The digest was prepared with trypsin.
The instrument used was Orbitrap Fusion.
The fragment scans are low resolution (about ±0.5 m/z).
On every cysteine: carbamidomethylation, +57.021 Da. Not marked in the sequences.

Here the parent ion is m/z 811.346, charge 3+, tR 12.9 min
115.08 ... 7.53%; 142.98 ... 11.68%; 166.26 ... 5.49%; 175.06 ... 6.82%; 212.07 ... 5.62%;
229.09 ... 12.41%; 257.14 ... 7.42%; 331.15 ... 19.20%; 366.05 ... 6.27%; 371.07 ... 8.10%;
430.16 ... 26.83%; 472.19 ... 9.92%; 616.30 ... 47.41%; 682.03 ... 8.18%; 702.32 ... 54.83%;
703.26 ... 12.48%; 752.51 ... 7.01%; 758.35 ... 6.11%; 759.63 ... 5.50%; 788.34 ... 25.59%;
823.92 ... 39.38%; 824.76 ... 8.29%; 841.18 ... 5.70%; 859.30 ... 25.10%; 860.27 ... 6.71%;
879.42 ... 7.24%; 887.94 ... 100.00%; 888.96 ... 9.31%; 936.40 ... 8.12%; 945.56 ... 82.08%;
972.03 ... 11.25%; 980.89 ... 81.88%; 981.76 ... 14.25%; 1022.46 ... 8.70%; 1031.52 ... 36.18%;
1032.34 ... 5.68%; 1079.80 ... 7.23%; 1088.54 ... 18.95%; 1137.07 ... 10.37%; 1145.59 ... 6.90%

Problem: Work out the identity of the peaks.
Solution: y1 +R = 175.06; y2 +R = 331.15; y2(2+) = 166.26; y8 = 859.30; y8(2+) = 430.16; y11(2+) +WAD = 616.30; y13(2+) +GD = 702.32; y14(2+) +D = 759.63; y15(2+) +G = 788.34; y16(2+) +A = 823.92; y18(2+) +GA = 887.94; y19(2+) +D = 945.56; y20(2+) +A = 980.89; y21(2+) +T = 1031.52; y22(2+) +N = 1088.54; y23(2+) +N = 1145.59; b2 +AA = 142.98; b3 +N = 257.14; b4 +N = 371.07; b5 +T = 472.19; y19-H2O(2+) = 936.40; y20-H2O(2+) = 972.03; y21-H2O(2+) = 1022.46; a2 = 115.08; a3 = 229.09; y8 isotope = 860.27

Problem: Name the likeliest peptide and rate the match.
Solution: AANNTADGAAGDGDWADGNGNADRR
Chance of being right: 99%

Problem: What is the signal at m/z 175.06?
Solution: At m/z 175.06: y1, corresponding to the last residue (R), charge 1+.

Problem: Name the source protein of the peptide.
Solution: Protein lingerer (lig, Q86S05, Drosophila melanogaster), residues 141 to 165.

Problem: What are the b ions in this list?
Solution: b2, b3, b4 and b5.